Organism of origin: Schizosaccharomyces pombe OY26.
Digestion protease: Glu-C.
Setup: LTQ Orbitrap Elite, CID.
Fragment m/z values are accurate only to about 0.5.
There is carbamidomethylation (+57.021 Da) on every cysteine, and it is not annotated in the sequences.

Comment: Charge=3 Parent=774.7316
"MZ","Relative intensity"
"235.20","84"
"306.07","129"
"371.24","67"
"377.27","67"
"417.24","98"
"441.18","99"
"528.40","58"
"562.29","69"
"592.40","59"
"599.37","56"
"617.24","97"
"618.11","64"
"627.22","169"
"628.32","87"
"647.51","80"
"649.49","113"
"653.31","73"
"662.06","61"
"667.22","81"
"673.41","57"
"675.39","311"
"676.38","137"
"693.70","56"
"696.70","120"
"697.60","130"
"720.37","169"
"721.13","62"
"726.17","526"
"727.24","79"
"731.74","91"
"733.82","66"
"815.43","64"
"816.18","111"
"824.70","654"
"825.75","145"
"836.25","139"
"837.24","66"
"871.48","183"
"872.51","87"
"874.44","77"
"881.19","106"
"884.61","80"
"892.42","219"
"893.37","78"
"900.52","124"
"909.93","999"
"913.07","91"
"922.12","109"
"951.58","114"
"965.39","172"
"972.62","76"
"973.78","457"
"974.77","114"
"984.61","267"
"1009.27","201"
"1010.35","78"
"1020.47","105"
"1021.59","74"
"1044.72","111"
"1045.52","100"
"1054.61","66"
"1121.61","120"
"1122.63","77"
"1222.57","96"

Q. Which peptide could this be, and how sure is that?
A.
1) YAAAKGIPVTQTTKKPWSMDE (99%)

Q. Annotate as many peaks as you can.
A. 667.22: y5, 892.42: y7, 1020.47: y8, 1121.61: y9, 1222.57: y10, 824.70: y14^2+, 881.19: y15^2+, 909.93: y16^2+, 973.78: y17^2+, 649.49: y17^3+, 1009.27: y18^2+, 1044.72: y19^2+, 235.20: b2, 306.07: b3, 377.27: b4, 562.29: b6, 675.39: b7, 871.48: b9, 972.62: b10, 965.39: b18^2+, 874.44: y7-18, 815.43: y14-18^2+, 900.52: y16-18^2+, 592.40: b12-18^2+, 726.17: y12^2+ or b20^3+, 676.38: b7 isotope, 872.51: b9 isotope, 893.37: y7 isotope, 1122.63: y9 isotope

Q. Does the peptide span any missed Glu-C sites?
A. No.